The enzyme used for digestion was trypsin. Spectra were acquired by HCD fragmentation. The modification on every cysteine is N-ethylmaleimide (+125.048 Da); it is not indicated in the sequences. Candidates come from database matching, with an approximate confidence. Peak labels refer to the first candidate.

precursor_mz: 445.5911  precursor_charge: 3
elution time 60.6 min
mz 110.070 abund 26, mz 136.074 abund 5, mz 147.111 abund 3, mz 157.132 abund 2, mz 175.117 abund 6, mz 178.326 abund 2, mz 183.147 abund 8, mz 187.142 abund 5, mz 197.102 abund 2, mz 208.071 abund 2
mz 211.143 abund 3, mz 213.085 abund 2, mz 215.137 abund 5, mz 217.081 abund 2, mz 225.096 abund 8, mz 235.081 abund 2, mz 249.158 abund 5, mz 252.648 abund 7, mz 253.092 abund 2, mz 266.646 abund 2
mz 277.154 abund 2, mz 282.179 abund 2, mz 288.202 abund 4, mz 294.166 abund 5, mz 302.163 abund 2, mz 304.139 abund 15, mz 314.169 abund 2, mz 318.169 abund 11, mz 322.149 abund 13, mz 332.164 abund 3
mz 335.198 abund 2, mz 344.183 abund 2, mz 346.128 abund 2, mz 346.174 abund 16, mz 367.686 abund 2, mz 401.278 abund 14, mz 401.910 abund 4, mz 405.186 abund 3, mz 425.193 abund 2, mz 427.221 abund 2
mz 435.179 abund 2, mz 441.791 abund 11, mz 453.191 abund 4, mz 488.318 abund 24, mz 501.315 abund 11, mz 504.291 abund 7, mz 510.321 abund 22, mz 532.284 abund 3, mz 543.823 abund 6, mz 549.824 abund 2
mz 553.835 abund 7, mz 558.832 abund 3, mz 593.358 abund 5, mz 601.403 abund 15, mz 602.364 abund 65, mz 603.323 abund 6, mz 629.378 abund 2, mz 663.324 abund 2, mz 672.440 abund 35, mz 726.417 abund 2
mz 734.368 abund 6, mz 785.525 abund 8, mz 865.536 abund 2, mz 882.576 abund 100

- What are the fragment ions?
  - imm. H, 110.070
- y1+, 175.117
- int(PI-CO), 183.147
- int(SH-CO), 197.102
- int(PI), 211.143
- int(SH), 225.096
- int(PIA), 282.179
- y2+, 288.202
- int(PSH-H2O), 304.139
- int(PSH), 322.149
- b6++, 332.164
- b7++, 367.686
- y11+++, 401.910
- a4+, 425.193
- b4-H2O+, 435.179
- y8++, 441.791
- b4+, 453.191
- y4+, 488.318
- y9-H2O++, 501.315
- y9++, 510.321
- int(PSHPI), 532.284
- y10++, 553.835
- y11-H2O++, 593.358
- y5+, 601.403
- y11++, 602.364
- int(PSHPIA), 603.323
- b6+, 663.324
- y6+, 672.440
- b7+, 734.368
- y7+, 785.525
- y8+, 882.576

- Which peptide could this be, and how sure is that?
  MPSHPIALSLIR
Confidence: secure